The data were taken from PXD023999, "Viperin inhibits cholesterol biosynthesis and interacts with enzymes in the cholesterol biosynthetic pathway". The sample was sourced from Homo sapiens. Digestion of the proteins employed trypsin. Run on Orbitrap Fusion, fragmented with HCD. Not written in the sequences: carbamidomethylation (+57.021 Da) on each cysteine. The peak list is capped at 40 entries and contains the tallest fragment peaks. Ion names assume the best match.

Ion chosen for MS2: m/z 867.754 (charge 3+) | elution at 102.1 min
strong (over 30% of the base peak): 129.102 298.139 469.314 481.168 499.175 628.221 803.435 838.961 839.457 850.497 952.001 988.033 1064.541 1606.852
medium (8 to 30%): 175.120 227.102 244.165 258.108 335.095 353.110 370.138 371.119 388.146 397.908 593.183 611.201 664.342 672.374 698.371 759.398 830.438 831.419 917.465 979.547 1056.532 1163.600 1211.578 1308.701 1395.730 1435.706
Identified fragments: 129.10 [y1-H2O], 227.10 [internal PE], 244.17 [y2], 258.11 [internal QE], 298.14 [internal EAP], 353.11 [b4-H2O], 371.12 [b4], 388.15 [internal DGSQ], 469.31 [y4], 481.17 [b5-H2O], 499.18 [b5], 611.20 [b6-NH3], 628.22 [b6], 698.37 [y12 2+], 803.44 [y14 2+], 830.44 [y15-NH3 2+], 838.96 [y15 2+], 839.46 [y15 2+ iso1], 850.50 [y7], 952.00 [y17 2+], 979.55 [y8], 1308.70 [y11], 1395.73 [y12]
Rank 1: [-17.0265]-QDGSQEAPEAPLSSELEPFHPKPK - secure, 99%
PTMs: cyclisation to pyroglutamate on the N-terminus
Calculated mass: 2600.2395 Da
Bonds covered: 12 of 23
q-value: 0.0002
Protein match: Mediator of DNA damage checkpoint protein 1 (MDC1, Q14676)
Neutral mass: 2600.240 Da